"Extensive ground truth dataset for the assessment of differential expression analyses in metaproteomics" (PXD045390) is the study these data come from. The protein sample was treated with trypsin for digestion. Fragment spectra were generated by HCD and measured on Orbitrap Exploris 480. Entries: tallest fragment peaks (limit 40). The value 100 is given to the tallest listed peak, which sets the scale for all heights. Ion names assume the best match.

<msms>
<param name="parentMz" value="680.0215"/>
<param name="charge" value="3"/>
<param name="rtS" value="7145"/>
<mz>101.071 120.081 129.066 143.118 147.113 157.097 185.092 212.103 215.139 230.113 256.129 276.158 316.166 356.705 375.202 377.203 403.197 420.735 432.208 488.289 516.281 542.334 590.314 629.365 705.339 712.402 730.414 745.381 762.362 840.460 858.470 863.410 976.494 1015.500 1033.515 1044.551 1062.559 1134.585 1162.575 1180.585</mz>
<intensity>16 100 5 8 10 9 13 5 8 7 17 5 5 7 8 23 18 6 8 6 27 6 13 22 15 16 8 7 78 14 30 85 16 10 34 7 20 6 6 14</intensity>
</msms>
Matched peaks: {"101.071": "imm(Q)", "120.081": "imm(F)", "147.113": "y1", "157.097": "a2", "185.092": "b2", "212.103": "TQ-18 internal", "215.139": "LT internal", "230.113": "TQ internal", "256.129": "b3", "276.158": "y2", "316.166": "PAF internal", "375.202": "a4", "377.203": "y3", "403.197": "b4", "432.208": "y8^2+", "488.289": "a5", "516.281": "b5", "542.334": "PAFIL internal", "590.314": "y5", "629.365": "b6", "705.339": "y6", "712.402": "b7-18", "730.414": "b7", "762.362": "y7", "840.460": "b8-18", "858.470": "b8", "863.410": "y8", "976.494": "y9", "1015.500": "y10-18", "1033.515": "y10", "1044.551": "b10-18", "1062.559": "b10", "1162.575": "y11-18", "1180.585": "y11"}
Best match: SPAFILTQFGLTGDNVTEK
ID confidence: confident, 99%
Precursor error: +0.4 ppm
Explained intensity: 95%
Cleavages seen: 16 of 18
Measured neutral mass: 2037.043 Da